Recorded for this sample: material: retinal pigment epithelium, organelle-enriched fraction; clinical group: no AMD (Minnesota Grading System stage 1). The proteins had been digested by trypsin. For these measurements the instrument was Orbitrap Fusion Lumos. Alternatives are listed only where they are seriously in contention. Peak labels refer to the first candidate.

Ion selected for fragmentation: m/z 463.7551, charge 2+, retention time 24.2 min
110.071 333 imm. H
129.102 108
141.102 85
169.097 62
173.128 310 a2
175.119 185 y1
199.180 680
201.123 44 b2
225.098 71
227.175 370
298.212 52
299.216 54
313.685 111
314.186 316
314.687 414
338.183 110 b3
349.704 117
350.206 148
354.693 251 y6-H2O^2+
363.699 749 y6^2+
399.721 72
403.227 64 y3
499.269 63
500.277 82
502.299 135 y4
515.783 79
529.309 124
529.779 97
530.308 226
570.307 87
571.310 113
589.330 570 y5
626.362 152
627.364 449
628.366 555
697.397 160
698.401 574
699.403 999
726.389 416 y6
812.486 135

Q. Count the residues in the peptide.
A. Residue count: 8.

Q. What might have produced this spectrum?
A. TVHSVIDR
Confidence in the match: very strong, 99%

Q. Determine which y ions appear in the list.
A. y1, y3, y4, y5 and y6.